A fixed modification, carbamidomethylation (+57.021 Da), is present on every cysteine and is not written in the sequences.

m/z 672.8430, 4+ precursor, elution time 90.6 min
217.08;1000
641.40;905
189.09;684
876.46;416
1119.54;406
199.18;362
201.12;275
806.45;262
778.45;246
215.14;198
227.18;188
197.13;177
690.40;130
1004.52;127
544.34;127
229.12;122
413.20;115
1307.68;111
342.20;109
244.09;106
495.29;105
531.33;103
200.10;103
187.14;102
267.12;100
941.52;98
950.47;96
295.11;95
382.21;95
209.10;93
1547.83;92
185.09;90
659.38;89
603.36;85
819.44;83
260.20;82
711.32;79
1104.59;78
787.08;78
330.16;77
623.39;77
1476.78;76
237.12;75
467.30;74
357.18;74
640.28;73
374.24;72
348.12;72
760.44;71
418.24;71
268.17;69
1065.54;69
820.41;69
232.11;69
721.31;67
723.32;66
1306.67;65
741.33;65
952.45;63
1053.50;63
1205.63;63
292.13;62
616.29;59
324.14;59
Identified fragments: 260.20 -> y2 +LK, 374.24 -> y3 +N, 544.34 -> y5 +GI, 641.40 -> y6 +P, 778.45 -> y7 +H, 941.52 -> y8 +Y, 1104.59 -> y9 +Y, 1205.63 -> y10 +T, 1306.67 -> y11 +T, 1476.78 -> y13 +GL, 1547.83 -> y14 +A, 1065.54 -> y19++, 217.08 -> b2 +SE, 330.16 -> b3 +L, 413.20 -> b4-H2O, 189.09 -> a2, 187.14 -> int(LT-CO), 197.13 -> int(LT-H2O), 200.10 -> int(AAG), 209.10 -> int(HA), 215.14 -> int(LT), 268.17 -> int(PGI), 324.14 -> int(WH), 382.21 -> int(PGIN), 495.29 -> int(PGINL)
Plausible peptides:
* SELTAGSTWHAAGLTTYYHPGINLK (prob. 99%)
Monoisotopic mass: 2687.3344 Da
Error: +3.2 ppm
Explained intensity: 51%
Backbone bonds with an ion: 14 of 24
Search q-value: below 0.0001
Protein match: Dimethylglycine dehydrogenase, mitochondrial (dmgdh, A0A8C4DC00)
Species: Dicentrarchus labrax
Neutral mass: 2687.343 Da

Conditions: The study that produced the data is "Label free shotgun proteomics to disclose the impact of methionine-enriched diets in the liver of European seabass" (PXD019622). Sample species: Dicentrarchus labrax. Sample details: material: liver; time: 85 days of feeding. Proteolytic enzyme: trypsin. Tandem mass spectra were obtained on Q Exactive.